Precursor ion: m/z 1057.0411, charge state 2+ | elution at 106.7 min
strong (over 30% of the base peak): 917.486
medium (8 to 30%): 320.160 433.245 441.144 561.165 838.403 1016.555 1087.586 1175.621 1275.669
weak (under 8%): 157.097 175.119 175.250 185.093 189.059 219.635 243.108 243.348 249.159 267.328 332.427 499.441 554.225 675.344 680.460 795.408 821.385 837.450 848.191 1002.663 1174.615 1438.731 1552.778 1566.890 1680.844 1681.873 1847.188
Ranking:
1) (+43.01)-LYIQNYTSAVPGTC(+57.02)LTIR, near certain
Modified residues: carbamylation on the N-terminus and carbamidomethylation on C14 | Formula: C93H149N25O29S | Theoretical neutral mass: 2112.0674 Da | Bonds covered: 11 of 17
Peak assignments: b1 (157.097), y1 (175.119), QN internal (243.108), b2 (320.160), b3 (433.245), b5 (675.344), b6-17 (821.385), b6 (838.403), y8 (917.486), y9 (1016.555), y10 (1087.586), y11 (1174.615), y11 isotope (1175.621), y12 (1275.669), y13 (1438.731), y14 (1552.778), y15 (1680.844)

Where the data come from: The material is from Homo sapiens. The enzyme used for digestion was trypsin. Which fragmentation method? HCD.